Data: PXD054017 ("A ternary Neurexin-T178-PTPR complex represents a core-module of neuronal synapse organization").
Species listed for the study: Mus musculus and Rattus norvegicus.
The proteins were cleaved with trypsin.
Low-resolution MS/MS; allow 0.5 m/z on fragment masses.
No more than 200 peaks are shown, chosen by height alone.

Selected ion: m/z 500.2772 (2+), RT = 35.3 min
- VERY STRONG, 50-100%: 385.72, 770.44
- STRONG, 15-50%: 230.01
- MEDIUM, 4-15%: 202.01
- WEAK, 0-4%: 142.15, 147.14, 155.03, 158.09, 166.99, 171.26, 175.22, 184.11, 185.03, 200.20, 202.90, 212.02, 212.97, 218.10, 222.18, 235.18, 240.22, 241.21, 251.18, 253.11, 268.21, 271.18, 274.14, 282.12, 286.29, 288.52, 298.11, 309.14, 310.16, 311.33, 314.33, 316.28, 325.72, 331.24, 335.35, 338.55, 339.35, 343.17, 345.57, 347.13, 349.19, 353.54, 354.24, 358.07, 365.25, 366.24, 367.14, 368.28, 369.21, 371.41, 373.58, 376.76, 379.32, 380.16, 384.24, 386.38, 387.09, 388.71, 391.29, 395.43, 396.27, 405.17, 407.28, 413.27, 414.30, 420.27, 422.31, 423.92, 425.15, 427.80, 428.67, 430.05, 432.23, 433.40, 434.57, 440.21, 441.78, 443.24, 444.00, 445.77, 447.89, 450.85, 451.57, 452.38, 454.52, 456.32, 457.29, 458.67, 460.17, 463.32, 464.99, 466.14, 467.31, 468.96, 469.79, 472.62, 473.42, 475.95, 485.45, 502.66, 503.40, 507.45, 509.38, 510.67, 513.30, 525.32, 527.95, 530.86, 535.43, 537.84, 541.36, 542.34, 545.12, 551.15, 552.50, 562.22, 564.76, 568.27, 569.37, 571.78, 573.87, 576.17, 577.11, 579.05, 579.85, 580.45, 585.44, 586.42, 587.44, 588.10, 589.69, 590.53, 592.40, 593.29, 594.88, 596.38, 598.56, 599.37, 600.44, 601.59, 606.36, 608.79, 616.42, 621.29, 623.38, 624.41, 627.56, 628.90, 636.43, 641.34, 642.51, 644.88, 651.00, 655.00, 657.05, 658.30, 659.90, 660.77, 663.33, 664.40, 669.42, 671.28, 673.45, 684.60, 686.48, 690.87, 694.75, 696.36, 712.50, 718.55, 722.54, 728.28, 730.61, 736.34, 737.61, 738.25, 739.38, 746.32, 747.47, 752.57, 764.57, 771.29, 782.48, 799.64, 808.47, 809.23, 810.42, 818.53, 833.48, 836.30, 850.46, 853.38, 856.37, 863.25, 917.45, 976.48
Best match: [Carbamidomethyl]-GDPGLATIAK
Reliability: moderate, 65%
Could also be: GD[Carbamidomethyl]PGLATIAK, very weak, 15%; other, very weak, 20%
Same sequence; the site is what is uncertain.
Protein: Gamma-aminobutyric acid receptor subunit alpha-1 (Gabra1, P62812)
Residues: 381-390
Taxon: Mus musculus
Neutral mass: 998.540 Da
Fragment ions for the leading candidate:
a2: 202.01
b2-H2O: 212.02
b2: 230.01
y8²⁺: 385.72
y4: 432.23
y4+i: 433.40
y9²⁺: 443.24
b6: 568.27
b6+i: 569.37
y7: 673.45
y8: 770.44
y8+i: 771.29